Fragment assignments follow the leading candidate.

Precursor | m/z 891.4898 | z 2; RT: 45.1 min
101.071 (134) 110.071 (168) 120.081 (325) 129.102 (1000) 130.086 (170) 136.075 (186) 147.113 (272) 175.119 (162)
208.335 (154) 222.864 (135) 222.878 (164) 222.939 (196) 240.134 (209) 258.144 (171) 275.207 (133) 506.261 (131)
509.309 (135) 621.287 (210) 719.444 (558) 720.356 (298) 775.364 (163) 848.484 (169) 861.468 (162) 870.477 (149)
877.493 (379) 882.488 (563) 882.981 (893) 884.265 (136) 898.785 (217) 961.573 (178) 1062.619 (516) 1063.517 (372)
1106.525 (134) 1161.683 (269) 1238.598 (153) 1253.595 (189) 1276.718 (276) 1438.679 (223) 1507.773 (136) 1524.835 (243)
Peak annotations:
* 120.081 = immonium F
* 129.102 = y_1-H2O
* 130.086 = y_1-NH3
* 147.113 = y_1
* 240.134 = b_2-H2O
* 258.144 = b_2
* 275.207 = y_2
* 506.261 = b_4
* 509.309 = y_4
* 621.287 = b_5
* 719.444 = y_6
* 720.356 = b_6
* 848.484 = y_7
* 882.488 = prec-H2O++
* 882.981 = prec-NH3++
* 961.573 = y_8
* 1062.619 = y_9
* 1063.517 = b_9
* 1161.683 = y_10
* 1276.718 = y_11
* 1507.773 = b_13
* 1524.835 = y_13
Interpretation: KETFDVTLEPLSFKK
Confidence in the match: 0.99
Elemental formula: C83H132N18O25
Calculated mass: 1780.9611 Da
Precursor mass error: +2.2 ppm
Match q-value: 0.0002
Source protein: Coagulation factor XIII A chain (F13A1, P00488)
Protein positions: 571-585
Organism: Homo sapiens
Observed mass: 1780.965 Da
Order taken from the database: K1-E2, T3-F4, P10-L11, S12-F13

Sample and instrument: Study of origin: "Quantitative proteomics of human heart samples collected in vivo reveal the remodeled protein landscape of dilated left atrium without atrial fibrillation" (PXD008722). Taxon: Homo sapiens. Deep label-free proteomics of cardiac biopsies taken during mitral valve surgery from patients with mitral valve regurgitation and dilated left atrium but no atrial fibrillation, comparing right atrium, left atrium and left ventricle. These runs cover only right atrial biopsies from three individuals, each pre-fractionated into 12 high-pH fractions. Enzyme used for proteolysis: trypsin. Acquired on Q Exactive with HCD.